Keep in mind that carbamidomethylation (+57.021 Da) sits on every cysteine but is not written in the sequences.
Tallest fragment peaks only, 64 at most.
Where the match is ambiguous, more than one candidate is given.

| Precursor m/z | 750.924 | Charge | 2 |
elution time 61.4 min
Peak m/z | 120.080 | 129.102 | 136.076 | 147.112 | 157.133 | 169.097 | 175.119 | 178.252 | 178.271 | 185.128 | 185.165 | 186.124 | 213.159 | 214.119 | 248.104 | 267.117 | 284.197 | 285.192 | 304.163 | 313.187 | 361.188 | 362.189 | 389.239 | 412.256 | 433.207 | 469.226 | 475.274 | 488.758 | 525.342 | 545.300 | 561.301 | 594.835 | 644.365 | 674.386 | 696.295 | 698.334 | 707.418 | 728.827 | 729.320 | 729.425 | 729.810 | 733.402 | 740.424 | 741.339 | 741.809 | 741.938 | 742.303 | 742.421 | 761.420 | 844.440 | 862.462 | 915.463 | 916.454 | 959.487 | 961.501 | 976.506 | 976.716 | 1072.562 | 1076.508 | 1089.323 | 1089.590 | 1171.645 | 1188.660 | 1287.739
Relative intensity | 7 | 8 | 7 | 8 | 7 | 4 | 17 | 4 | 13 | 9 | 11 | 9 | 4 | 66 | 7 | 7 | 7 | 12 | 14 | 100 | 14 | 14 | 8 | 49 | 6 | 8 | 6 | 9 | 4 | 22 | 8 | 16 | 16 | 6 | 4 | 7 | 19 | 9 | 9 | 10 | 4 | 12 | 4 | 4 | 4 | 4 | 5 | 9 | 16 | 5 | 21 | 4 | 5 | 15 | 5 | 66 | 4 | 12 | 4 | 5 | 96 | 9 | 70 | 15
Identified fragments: y1 +R = 175.119; y2 +E = 304.163; y3 +E = 433.207; y4 +K = 561.301; y5 +L = 674.386; y6 +S = 761.420; y7 +T = 862.462; y8 +N = 976.506; y8^2 = 488.758; y9 +L = 1089.590; y9^2 = 545.300; y10 +V = 1188.660; y10^2 = 594.835; y11 +V = 1287.739; y11^2 = 644.365; b2 +(+43.01)-GI = 214.119; b3 +V = 313.187; b4 +V = 412.256; b5 +L = 525.342; b7 +NT = 740.424; y8-NH3 = 959.487; y9-NH3 = 1072.562; y10-NH3 = 1171.645; a2 = 186.124; a3 = 285.192; parent-NH3^2 = 742.421; internal-IV-CO = 185.165; internal-IV = 213.159
Potential peptides: {"(+43.01)-GIVVLNTSLKEER": 0.90}
Chemical formula: C64H113N19O22
Monoisotopic mass: 1499.8308 Da
Share of listed intensity explained: 73%
Protein: Aldo-keto reductase family 1 member C21 (Akr1c21, Q91WR5)
Location: 264-276
Precursor neutral mass: 1499.833 Da

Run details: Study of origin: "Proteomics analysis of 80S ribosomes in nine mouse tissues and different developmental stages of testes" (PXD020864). Sample species: Mus musculus. Recorded for this sample: material: kidney; time: adult; extract: 80S ribosome (monosome) proteins. Enzyme: trypsin. Data were collected with HCD fragmentation on Orbitrap Fusion Lumos.